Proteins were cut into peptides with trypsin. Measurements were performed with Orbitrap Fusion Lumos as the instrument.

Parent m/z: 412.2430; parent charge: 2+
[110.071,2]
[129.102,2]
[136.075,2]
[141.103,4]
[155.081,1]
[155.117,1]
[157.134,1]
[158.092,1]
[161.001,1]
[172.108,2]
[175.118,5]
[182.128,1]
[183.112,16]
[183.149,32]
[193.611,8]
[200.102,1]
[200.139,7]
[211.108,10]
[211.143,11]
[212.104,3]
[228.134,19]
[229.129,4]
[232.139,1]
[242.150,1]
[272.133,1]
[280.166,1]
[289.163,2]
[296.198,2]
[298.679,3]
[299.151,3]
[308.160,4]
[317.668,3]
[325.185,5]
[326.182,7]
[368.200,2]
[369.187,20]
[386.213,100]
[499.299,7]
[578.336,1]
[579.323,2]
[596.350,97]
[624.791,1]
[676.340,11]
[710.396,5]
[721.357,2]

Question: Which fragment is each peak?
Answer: 175.118 y(1) +R; 232.139 y(2) +G; 289.163 y(3) +G; 386.213 y(4) +P; 193.611 y(4)++; 499.299 y(5) +L; 596.350 y(6) +P; 298.679 y(6)++; 710.396 y(7) +N; 228.134 b(2) +IN; 325.185 b(3) +P; 158.092 y(1)-NH3; 272.133 y(3)-NH3; 369.187 y(4)-NH3; 579.323 y(6)-NH3; 211.108 b(2)-NH3; 308.160 b(3)-NH3; 200.139 a(2); 155.081 internal-PG; 183.149 internal-PL-CO; 211.143 internal-PL; 212.104 internal-NP

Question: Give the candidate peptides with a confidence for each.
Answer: INPLPGGR, 0.99

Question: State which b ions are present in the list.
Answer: b2 and b3.